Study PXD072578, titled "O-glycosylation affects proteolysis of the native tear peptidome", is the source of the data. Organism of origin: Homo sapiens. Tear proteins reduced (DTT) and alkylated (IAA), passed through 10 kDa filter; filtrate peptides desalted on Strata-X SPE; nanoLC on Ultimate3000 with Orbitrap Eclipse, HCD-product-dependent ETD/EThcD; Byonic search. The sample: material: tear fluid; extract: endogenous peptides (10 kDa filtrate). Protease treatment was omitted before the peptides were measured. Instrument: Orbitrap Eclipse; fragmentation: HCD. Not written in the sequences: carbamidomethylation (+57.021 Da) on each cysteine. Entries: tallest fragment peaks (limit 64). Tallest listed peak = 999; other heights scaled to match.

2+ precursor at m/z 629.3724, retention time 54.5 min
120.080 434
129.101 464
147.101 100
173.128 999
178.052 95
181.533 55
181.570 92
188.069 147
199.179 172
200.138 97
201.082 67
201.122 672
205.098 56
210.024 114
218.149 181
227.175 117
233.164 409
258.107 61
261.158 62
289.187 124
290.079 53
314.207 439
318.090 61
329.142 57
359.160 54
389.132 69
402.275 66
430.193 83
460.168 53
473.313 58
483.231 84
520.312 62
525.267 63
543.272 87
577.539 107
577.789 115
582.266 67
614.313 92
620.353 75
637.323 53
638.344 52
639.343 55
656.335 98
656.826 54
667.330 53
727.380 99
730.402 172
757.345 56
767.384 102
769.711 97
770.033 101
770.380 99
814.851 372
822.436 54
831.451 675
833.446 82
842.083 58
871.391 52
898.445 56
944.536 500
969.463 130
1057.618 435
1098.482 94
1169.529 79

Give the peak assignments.
173.128 is a_2, 199.179 is internal IL-CO, 200.138 is y_2-H2O, 201.122 is b_2, 218.149 is y_2, 227.175 is internal IL, 258.107 is internal EQ, 289.187 is y_3, 314.207 is b_3, 329.142 is internal EQA, 402.275 is y_4, 430.193 is internal TEQA, 473.313 is y_5, 520.312 is y_10-H2O++, 730.402 is y_7, 831.451 is y_8, 944.536 is y_9, 1057.618 is y_10

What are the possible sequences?
SILLTEQALAKA (99%)

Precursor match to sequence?
The expected m/z is 629.3743, making the error -3.0 ppm.

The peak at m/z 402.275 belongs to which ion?
The peak at m/z 402.275 is assigned to y_4, which represents the last 4 residues (LAKA), charge 1+.

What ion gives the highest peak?
m/z 173.128 is due to a_2, that is, the first 2 residues (SI), charge 1+, minus CO.

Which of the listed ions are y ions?
y2, y3, y4, y5, y7, y8, y9 and y10.